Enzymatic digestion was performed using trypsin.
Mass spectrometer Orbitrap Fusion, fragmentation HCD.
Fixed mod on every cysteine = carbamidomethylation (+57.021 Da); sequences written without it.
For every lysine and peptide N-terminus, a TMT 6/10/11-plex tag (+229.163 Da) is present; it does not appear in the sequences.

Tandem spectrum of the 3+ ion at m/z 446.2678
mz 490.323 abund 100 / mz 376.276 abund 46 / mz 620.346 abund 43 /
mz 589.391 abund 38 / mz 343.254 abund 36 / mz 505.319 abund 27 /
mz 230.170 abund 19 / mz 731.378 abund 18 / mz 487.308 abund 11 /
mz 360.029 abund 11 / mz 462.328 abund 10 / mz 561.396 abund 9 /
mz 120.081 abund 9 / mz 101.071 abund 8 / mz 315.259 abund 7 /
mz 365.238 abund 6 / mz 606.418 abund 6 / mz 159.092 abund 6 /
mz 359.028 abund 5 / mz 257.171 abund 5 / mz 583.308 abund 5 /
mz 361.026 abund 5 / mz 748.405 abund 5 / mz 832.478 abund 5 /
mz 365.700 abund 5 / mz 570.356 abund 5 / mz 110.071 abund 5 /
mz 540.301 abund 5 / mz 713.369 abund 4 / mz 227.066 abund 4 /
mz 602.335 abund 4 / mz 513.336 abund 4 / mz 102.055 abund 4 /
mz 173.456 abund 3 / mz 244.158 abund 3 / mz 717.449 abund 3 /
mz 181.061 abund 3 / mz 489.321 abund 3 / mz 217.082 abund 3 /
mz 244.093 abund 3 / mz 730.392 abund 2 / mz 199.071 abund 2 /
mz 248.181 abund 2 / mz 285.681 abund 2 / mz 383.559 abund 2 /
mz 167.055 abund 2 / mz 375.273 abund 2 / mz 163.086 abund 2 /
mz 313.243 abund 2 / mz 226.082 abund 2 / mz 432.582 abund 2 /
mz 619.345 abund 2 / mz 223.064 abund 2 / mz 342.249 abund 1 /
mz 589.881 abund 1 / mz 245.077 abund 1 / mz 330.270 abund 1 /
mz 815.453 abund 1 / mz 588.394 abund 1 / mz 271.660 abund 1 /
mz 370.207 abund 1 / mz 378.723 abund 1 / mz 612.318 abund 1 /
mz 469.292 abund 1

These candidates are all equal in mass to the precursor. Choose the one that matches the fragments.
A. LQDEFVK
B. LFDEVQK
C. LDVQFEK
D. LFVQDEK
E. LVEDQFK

D: LFVQDEK. Matches (b and y ions) = 2 for A, 3 for B, 4 for C, 9 for D and 2 for E.

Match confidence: secure, 99%
Peaks accounted for:
101.07 → imm. Q
102.06 → imm. E
120.08 → imm. F
217.08 → int. DE-CO
227.07 → int. DE-H2O
230.17 → tag ion
244.09 → int. QD
244.16 → y2-H2O++
245.08 → int. DE
315.26 → a1
343.25 → b1
365.70 → y4-H2O++
376.28 → y1
462.33 → a2
487.31 → y2-H2O
490.32 → b2
505.32 → y2
561.40 → a3
589.39 → b3
602.34 → y3-H2O
620.35 → y3
717.45 → b4
730.39 → y4-H2O
731.38 → y4-NH3
748.41 → y4
815.45 → b5-NH3
832.48 → b5